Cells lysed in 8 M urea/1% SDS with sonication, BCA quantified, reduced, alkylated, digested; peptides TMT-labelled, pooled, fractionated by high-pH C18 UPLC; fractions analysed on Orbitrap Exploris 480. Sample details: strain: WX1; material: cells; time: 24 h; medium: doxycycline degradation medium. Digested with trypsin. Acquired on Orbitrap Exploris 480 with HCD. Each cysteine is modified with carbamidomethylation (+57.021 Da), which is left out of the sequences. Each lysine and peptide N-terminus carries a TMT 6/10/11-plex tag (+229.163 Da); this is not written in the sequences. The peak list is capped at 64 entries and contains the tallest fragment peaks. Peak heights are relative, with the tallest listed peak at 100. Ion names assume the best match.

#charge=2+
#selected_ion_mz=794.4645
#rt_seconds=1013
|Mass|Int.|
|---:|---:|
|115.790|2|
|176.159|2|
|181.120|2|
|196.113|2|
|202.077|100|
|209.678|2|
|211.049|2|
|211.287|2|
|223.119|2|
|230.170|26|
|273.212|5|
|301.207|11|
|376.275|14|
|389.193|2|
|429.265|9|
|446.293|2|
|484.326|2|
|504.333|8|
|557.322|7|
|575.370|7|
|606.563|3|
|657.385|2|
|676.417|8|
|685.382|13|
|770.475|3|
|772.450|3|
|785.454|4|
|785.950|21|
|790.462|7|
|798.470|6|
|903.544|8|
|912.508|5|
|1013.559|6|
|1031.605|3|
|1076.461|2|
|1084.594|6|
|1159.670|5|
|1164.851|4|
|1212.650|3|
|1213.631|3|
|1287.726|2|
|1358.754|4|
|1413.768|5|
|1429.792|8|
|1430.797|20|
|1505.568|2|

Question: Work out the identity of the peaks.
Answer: {"y1": 376.275, "y2": 504.333, "y3": 575.370, "y4": 676.417, "y5": 790.462, "y6": 903.544, "y7": 1031.605, "y8": 1159.670, "y9": 1287.726, "b1": 301.207, "b2": 429.265, "b3": 557.322, "b4": 685.382, "b5": 798.470, "b6": 912.508, "b7": 1013.559, "b8": 1084.594, "b9": 1212.650, "y5-H2O": 772.450, "a1": 273.212, "a4": 657.385, "a5": 770.475, "precursor-H2O^2": 785.454, "precursor-NH3^2": 785.950, "tag ion": 230.170}

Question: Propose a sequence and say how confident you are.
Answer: AQQQLNTAQK
Estimated probability: 0.99

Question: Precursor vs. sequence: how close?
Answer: We calculate m/z 794.4646, so the error is -0.1 ppm.